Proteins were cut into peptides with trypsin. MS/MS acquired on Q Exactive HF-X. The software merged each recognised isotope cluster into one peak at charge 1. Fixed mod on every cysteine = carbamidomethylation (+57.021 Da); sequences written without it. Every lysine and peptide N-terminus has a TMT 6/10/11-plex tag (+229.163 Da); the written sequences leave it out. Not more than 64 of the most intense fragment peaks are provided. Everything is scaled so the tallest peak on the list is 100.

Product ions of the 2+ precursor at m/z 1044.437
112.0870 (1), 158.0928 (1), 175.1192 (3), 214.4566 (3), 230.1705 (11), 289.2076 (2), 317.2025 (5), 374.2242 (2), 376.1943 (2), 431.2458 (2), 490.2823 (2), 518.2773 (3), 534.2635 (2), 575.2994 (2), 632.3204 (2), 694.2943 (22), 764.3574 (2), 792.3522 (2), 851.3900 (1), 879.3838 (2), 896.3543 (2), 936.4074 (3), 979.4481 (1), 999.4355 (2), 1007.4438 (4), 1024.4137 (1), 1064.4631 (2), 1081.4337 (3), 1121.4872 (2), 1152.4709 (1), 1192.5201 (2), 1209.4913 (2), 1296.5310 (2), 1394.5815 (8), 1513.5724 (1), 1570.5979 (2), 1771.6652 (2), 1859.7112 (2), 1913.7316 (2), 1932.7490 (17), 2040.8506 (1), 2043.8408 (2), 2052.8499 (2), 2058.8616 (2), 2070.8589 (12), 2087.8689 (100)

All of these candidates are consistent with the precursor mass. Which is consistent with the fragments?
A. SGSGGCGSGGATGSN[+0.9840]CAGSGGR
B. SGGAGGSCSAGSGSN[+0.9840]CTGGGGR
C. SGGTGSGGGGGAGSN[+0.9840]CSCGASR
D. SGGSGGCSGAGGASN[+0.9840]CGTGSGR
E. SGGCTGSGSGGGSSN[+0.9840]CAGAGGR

Chosen: D (SGGSGGCSGAGGASN[+0.9840]CGTGSGR). Matched b and y ions by option: 18 for A, 6 for B, 6 for C, 27 for D and 6 for E.

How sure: secure, 99%
Peaks accounted for: 112.0870 [imm R-NH3] | 158.0928 [y1-NH3] | 175.1192 [y1] | 230.1705 [whole tag] | 289.2076 [a1] | 317.2025 [b1] | 374.2242 [b2] | 376.1943 [y4] | 431.2458 [b3] | 490.2823 [a4] | 518.2773 [b4] | 534.2635 [y6] | 575.2994 [b5] | 632.3204 [b6] | 694.2943 [y7] | 764.3574 [a7] | 792.3522 [b7] | 851.3900 [a8] | 879.3838 [b8] | 896.3543 [y9] | 936.4074 [b9] | 979.4481 [a10] | 1007.4438 [b10] | 1024.4137 [y11] | 1064.4631 [b11] | 1081.4337 [y12] | 1121.4872 [b12] | 1152.4709 [y13] | 1192.5201 [b13] | 1209.4913 [y14] | 1296.5310 [y15] | 1394.5815 [b15] | 1513.5724 [y17] | 1570.5979 [y18] | 1771.6652 [y21] | 2087.8689 [p]